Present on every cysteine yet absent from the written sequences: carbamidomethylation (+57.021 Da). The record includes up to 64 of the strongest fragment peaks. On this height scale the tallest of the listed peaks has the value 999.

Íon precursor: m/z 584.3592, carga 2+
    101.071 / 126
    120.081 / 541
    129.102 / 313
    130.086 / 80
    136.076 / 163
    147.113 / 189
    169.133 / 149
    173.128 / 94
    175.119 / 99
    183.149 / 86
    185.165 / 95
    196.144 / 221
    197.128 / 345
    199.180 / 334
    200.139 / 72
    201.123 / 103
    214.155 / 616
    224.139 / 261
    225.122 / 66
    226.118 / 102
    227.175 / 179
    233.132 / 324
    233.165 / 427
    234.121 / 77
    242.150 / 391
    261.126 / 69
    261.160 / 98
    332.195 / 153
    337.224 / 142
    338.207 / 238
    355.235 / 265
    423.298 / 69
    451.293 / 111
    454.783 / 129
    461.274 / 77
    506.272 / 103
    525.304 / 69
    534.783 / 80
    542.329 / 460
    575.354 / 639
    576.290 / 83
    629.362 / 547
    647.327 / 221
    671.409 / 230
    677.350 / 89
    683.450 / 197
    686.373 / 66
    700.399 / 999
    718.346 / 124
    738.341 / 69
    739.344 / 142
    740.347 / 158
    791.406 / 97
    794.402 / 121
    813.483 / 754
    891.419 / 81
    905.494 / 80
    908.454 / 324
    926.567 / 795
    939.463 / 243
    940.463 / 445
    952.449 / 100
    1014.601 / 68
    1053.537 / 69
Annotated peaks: 147.113 (y1+ +K), 332.195 (y3+ +GQ), 542.329 (y5+ +PL), 629.362 (y6+ +S), 700.399 (y7+ +A), 813.483 (y8+ +L), 926.567 (y9+ +L), 242.150 (b2+ +QL), 355.235 (b3+ +L), 129.102 (y1-H2O+), 130.086 (y1-NH3+), 525.304 (y5-NH3+), 454.783 (y9-H2O++), 224.139 (b2-H2O+), 225.122 (b2-NH3+), 337.224 (b3-H2O+), 338.207 (b3-NH3+), 451.293 (b4-NH3+), 101.071 (a1+), 214.155 (a2+), 575.354 (precursor-H2O++), 199.180 (int LL-CO), 227.175 (int LL)
ID: QLLLASPLGQK (confidence 0.99)
Modifications: none
Molecular formula: C53H94N14O15
Calculated monoisotopic mass: 1166.7023 Da
Backbone bonds with an ion: 7 of 10
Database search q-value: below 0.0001
Precursor neutral mass: 1166.704 Da
Residues whose order the peaks leave open: Q1-L2, P7-L8, G9-Q10

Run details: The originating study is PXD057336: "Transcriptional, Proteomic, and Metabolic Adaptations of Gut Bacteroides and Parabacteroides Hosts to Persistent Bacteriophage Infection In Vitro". Enzyme used for proteolysis: trypsin. The peptide ions were fragmented by HCD; the mass spectrometer was Orbitrap Exploris 480.